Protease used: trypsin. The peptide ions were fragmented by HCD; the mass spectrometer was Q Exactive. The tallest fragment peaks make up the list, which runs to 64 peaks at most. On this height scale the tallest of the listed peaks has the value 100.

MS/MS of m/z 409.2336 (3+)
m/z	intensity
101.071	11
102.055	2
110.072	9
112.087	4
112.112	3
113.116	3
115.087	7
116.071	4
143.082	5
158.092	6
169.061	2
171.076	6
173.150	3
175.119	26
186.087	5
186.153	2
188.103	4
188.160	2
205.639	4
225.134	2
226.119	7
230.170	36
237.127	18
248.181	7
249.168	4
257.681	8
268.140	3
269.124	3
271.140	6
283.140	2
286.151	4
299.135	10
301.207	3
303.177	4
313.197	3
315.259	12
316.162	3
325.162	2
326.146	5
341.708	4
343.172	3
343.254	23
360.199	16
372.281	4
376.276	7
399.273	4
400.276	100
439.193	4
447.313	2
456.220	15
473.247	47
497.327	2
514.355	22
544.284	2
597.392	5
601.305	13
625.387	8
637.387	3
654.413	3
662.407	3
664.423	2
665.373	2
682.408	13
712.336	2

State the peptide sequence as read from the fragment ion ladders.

From precursor m/z 409.2336 and charge 3+, the neutral mass comes to 1224.679 Da.

y series, reading in from the C-terminus, initial value water plus a proton (19.018):
y1 175.119: +156.101 = R
y2 303.177: +128.058 = Q
y3 360.199: +57.022 = G
y4 473.247: +113.048 = P(+15.99)
y5 544.284: +71.037 = A
y6 601.305: +57.021 = G
Spacing between the final y ion and MH+: 624.38 = an unread stretch

b ions read from the N-terminal end; the starting point is a proton (1.007):
b1 343.254: +342.247 = L/I with the terminal +229.16
b2 400.276: +57.022 = G
b3 497.327: +97.051 = P
b4 625.387: +128.060 = Q
b5 682.408: +57.021 = G

The peptide assignment is [+229.1629]-LGPQGAP[+15.9949]GQR, for which the calculated mass is 1224.678 Da. These steps cannot tell L from I.

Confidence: very likely, 90%
Peaks accounted for: 101.071: immonium Q | 112.087: immonium R-NH3 | 143.082: internal P[+15.9949]G-CO | 158.092: y1-NH3 | 171.076: internal P[+15.9949]G | 175.119: y1 | 186.087: internal QG | 226.119: internal PQ | 230.170: tag ion | 237.127: y4++ | 283.140: internal GPQ | 286.151: y2-NH3 | 299.135: internal P[+15.9949]GQ | 303.177: y2 | 315.259: a1 | 343.172: y3-NH3 | 343.254: b1 | 360.199: y3 | 372.281: a2 | 400.276: b2 | 456.220: y4-NH3 | 473.247: y4 | 497.327: b3 | 544.284: y5 | 597.392: a4 | 601.305: y6 | 625.387: b4 | 654.413: a5 | 682.408: b5 | 712.336: y7-NH3